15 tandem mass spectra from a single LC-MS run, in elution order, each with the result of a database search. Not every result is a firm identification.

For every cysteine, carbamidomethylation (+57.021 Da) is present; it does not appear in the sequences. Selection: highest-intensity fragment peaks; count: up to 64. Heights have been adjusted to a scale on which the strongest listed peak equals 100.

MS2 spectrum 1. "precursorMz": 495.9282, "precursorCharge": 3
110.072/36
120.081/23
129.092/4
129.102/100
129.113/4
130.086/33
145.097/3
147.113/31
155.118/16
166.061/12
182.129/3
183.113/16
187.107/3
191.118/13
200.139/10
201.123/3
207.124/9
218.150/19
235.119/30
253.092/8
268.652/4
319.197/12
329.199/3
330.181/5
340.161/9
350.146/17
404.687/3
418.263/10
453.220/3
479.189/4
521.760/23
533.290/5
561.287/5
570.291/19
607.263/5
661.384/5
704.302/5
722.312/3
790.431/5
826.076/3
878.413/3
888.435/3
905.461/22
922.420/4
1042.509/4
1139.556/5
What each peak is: 147.113 y1; 905.461 y8; 1042.509 y9; 521.760 y9++; 1139.556 y10; 570.291 y10++; 200.139 b2; 129.102 y1-H2O; 130.086 y1-NH3; 888.435 y8-NH3; 561.287 y10-H2O++; 182.129 b2-H2O; 183.113 b2-NH3; 329.199 b3-H2O; 330.181 b3-NH3; 207.124 internal-PH-CO; 235.119 internal-PH; 453.220 internal-AFPH; 110.072 imm. H; 120.081 imm. F
Best candidate: KAFPHSN[Deamidated]KEIGEK
Estimated confidence: likely, 70%
Alternative assignments: something else, long shot, 30%

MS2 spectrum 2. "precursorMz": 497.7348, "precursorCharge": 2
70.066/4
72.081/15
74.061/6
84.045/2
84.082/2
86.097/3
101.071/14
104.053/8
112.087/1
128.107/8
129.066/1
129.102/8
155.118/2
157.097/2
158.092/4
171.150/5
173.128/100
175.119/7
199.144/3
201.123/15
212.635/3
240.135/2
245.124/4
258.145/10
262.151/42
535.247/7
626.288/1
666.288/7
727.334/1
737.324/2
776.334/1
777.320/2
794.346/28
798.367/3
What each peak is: no assignments
Best candidate: no peptide assigned

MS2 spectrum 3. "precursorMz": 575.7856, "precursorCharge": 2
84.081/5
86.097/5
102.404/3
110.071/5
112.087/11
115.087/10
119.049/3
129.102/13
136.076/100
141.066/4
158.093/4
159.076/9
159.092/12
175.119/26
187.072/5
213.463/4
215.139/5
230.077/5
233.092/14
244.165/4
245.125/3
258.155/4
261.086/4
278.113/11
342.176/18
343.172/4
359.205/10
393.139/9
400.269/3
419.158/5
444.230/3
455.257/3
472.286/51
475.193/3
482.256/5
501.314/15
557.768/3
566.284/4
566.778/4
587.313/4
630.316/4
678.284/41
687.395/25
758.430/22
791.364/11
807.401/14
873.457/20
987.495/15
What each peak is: 175.119 y1; 359.205 y3; 472.286 y4; 587.313 y5; 807.401 y7; 482.256 y8++; 187.072 b2; 343.172 b3; 678.284 b6; 791.364 b7; 158.093 y1-NH3; 245.125 y2-NH3; 342.176 y3-NH3; 455.257 y4-NH3; 159.076 a2; 566.284 precursor-H2O++; 566.778 precursor-NH3++; 86.097 imm. L/I; 112.087 imm. R-NH3; 136.076 imm. Y
Best candidate: GERGYDLPSR picked at isotope +1
Estimated confidence: near certain, 99%

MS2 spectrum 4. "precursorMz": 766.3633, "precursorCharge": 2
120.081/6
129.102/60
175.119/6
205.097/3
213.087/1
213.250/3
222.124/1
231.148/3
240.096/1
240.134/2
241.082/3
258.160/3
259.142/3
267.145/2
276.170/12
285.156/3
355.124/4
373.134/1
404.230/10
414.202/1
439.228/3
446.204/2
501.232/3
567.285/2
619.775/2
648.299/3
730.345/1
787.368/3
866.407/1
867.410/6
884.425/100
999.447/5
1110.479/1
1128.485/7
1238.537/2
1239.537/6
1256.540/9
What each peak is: no assignments
Best candidate: unassigned

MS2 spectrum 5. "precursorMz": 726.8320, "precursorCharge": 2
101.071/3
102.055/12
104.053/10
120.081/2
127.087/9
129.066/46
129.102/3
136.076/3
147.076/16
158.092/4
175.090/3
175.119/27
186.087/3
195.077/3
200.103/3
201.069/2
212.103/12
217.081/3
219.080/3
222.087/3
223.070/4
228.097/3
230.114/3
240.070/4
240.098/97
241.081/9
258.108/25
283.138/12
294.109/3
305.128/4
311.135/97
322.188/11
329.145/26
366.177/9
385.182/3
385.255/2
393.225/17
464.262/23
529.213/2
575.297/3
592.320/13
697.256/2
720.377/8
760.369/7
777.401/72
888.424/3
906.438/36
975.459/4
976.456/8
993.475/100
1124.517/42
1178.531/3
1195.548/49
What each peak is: no assignments
Best candidate: unidentified

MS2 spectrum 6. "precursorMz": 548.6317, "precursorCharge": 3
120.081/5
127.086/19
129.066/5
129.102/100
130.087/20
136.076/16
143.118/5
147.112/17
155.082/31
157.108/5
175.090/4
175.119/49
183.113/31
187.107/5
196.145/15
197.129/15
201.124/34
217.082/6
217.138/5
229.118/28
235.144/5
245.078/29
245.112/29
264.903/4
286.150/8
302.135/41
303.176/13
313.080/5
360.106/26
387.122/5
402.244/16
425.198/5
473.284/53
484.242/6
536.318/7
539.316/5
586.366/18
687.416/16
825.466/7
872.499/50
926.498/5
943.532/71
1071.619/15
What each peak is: 175.119 y1; 303.176 y2; 402.244 y3; 473.284 y4; 586.366 y5; 687.416 y6; 872.499 y8; 943.532 y9; 1071.619 y10; 536.318 y10++; 229.118 b2; 157.108 y1-H2O; 286.150 y2-NH3; 926.498 y9-NH3; 201.124 a2; 129.066 internal-AG; 217.082 internal-DE-CO; 245.078 internal-DE; 360.106 internal-DDE
Best candidate: LDDEVKAGQTIAVQR picked at isotope +1
Estimated confidence: near certain, 99%

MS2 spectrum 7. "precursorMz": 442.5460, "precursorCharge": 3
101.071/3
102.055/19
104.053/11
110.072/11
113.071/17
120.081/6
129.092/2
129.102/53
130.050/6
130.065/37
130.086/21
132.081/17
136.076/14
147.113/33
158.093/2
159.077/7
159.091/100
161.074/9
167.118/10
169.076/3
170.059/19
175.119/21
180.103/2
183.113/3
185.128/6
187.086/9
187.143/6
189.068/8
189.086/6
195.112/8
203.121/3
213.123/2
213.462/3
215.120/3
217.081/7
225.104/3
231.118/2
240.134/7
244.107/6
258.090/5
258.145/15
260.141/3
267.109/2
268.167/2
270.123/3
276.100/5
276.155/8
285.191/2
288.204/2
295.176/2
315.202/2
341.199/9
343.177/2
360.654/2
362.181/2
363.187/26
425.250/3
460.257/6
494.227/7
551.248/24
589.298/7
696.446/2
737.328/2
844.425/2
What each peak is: no assignments
Best candidate: unidentified

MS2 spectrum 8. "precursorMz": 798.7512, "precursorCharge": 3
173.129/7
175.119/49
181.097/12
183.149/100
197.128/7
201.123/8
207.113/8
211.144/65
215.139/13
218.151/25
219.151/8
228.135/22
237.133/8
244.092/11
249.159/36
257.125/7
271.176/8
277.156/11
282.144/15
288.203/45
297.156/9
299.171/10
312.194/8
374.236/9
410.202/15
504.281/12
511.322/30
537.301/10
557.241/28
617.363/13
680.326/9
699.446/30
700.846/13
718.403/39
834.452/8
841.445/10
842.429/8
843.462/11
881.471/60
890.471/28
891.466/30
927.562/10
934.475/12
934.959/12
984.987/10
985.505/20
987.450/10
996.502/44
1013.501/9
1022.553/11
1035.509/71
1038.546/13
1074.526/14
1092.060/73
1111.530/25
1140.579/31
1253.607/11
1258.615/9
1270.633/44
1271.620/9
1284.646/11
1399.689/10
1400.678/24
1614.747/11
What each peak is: 175.119 y1; 288.203 y2; 504.281 y4; 617.363 y5; 718.403 y6; 881.471 y7; 996.502 y8; 1111.530 y9; 680.326 y11++; 1614.747 y14; 934.475 y16++; 984.987 y17++; 1035.509 y18++; 1092.060 y19++; 1140.579 y20++; 211.144 b2; 271.176 y2-NH3; 183.149 a2; 173.129 internal-LS-CO; 197.128 internal-LT-H2O; 201.123 internal-LS; 215.139 internal-LT; 312.194 internal-PLT
Best candidate: IPLTTPRPSATFDDYTLSEIR picked at isotope +1
Estimated confidence: near certain, 99%

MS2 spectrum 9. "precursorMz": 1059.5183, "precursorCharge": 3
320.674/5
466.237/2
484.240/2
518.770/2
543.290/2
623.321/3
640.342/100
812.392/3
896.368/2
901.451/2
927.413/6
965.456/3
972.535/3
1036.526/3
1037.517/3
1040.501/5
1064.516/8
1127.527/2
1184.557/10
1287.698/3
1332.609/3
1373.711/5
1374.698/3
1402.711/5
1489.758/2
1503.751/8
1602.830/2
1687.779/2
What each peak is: 543.290 y5; 640.342 y6; 320.674 y6++; 812.392 y8; 927.413 y9; 1040.501 y10; 1127.527 y11; 1184.557 y12; 1687.779 y17; 965.456 b8; 1064.516 b9; 1373.711 b12; 623.321 y6-NH3; 901.451 b8-CH4SO; 1036.526 a9
Best candidate: LAQDFSM[Oxidation]RVPLVDGQGNFGSIDGDPPAAER picked at isotope +1
Estimated confidence: very likely, 85%
Alternative assignments: something else, long shot, 15%

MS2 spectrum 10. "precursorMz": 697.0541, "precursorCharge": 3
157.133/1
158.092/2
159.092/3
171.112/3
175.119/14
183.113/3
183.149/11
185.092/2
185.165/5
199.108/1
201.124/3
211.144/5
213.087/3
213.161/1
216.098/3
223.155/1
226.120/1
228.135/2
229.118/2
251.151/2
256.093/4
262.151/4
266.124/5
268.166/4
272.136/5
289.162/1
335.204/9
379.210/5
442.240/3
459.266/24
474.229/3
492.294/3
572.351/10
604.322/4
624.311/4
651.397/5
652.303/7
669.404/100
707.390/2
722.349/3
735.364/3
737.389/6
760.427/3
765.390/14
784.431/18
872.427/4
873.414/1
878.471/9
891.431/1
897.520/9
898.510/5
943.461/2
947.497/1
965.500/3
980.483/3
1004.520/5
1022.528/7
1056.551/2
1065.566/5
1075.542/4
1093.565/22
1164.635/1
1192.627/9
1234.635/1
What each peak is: 175.119 y1; 289.162 y2; 459.266 y4; 572.351 y5; 669.404 y6; 335.204 y6++; 784.431 y7; 897.520 y8; 652.303 b7; 765.390 b8; 878.471 b9; 965.500 b10; 1022.528 b11; 1093.565 b12; 1192.627 b13; 158.092 y1-NH3; 272.136 y2-NH3; 442.240 y4-NH3; 947.497 b10-H2O; 1004.520 b11-H2O; 1075.542 b12-H2O; 624.311 a7; 737.389 a8; 1065.566 a12; 1164.635 a13; 171.112 internal-AV; 183.113 internal-LS-H2O; 183.149 internal-PI-CO; 185.092 internal-DP-CO; 185.165 internal-VI-CO; 201.124 internal-LS; 211.144 internal-PI; 213.087 internal-DP; 213.161 internal-VI; 216.098 internal-SGA; 223.155 internal-HI-CO; 228.135 internal-IN; 229.118 internal-ID; 251.151 internal-HI; 266.124 internal-GAH; 268.166 internal-PIG; 379.210 internal-GAHI
Best candidate: GSE[Methyl]VGAHILSGAVIDPIGINR
Estimated confidence: long shot, 30%
Alternative assignments: GSE[Methyl]VGAHILSGAVIDPIGLNR, long shot, 15%; something else, toss-up, 55%
Mass alone cannot separate the I and L versions.

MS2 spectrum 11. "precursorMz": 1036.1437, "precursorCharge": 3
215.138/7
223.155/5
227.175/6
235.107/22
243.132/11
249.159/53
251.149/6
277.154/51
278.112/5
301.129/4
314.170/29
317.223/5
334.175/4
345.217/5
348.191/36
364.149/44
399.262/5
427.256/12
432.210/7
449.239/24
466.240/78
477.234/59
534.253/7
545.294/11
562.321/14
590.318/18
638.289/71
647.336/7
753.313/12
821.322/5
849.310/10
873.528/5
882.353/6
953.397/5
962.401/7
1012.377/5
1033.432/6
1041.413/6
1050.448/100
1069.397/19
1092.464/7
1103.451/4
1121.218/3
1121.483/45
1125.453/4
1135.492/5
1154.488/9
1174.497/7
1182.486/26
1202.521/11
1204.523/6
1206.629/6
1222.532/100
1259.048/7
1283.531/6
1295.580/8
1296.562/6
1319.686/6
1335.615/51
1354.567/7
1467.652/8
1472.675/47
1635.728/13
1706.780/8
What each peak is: no assignments
Best candidate: unassigned

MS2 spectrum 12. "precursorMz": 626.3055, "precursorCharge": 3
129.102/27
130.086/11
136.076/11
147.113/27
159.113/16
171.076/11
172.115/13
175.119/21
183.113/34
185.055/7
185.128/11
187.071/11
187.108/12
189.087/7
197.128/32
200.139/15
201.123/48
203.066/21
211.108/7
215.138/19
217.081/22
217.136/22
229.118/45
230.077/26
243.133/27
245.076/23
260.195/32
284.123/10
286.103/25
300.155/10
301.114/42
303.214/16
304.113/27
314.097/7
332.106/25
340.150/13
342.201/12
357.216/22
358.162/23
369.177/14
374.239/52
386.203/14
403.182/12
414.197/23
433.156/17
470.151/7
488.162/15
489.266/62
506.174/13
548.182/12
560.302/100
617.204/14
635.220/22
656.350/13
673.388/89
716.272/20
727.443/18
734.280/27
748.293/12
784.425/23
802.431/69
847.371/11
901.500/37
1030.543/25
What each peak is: no assignments
Best candidate: not identified

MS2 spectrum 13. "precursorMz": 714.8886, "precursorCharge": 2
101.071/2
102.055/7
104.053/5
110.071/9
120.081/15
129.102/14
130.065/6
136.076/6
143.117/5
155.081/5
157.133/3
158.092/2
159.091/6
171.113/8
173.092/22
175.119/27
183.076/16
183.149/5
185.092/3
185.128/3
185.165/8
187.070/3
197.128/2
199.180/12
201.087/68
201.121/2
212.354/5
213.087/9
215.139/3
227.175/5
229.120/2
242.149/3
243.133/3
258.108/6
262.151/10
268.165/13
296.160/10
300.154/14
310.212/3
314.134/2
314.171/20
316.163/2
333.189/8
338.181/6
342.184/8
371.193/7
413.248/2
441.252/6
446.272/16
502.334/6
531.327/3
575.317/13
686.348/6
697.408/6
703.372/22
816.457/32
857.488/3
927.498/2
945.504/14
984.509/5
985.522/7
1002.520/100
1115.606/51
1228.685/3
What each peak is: no assignments
Best candidate: unknown

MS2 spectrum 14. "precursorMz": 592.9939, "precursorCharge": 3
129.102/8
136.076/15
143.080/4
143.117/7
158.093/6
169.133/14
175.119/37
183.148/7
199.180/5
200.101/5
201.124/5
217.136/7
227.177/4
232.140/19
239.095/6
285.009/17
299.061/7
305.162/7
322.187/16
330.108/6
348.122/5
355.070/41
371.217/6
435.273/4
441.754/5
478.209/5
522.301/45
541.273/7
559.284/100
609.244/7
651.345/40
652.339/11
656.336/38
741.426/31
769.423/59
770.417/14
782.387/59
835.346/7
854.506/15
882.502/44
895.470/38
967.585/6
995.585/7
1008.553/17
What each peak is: no assignments
Best candidate: unidentified

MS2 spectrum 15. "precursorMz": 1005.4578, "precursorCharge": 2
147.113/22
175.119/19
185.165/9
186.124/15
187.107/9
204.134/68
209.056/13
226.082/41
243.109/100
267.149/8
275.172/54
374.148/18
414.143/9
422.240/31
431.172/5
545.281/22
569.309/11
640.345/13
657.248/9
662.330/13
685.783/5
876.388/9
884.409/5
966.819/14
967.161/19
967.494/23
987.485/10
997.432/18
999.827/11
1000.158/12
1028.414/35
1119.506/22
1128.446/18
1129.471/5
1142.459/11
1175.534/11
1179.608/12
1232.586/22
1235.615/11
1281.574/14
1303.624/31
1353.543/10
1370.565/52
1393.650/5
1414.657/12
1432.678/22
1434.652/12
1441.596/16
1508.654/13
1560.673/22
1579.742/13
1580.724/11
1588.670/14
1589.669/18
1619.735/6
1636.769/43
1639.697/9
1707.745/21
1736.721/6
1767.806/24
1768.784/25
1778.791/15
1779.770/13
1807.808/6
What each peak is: 147.113 y1; 204.134 y2; 275.172 y3; 422.240 y4; 569.309 y5; 640.345 y6; 1119.506 y10; 1232.586 y11; 1303.624 y12; 1432.678 y13; 1579.742 y14; 1636.769 y15; 1767.806 y16; 884.409 y16++; 243.109 b2; 374.148 b3; 431.172 b4; 1028.414 b9; 1142.459 b10; 1370.565 b12; 1441.596 b13; 1588.670 b14; 186.124 y2-H2O; 187.107 y2-NH3; 1414.657 y13-H2O; 1619.735 y15-NH3; 226.082 b2-NH3; 414.143 b4-NH3; 1353.543 b12-NH3; 1560.673 a14; 1589.669 b14 isotope
Best candidate: NQMGFEALDNIDAFFAGK plus a sodium ion in place of a proton (+21.982 Da), site not determined
Estimated confidence: very likely, 90%

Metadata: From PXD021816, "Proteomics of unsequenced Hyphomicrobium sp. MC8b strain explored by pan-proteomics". The sample derives from Hyphomicrobium sp. MC8b. Differential label-free shotgun proteomics of the unsequenced dichloromethane-degrading bacterium Hyphomicrobium sp. MC8b grown with dichloromethane or methanol as sole carbon source (five biological replicates each in the study), searched against a pan-proteome database of 13 Hyphomicrobium genomes. The aim was to identify proteins needed for dichloromethane degradation, notably the DcmA dehalogenase. Digestion enzyme: trypsin. Tandem mass spectra were obtained on Q Exactive HF.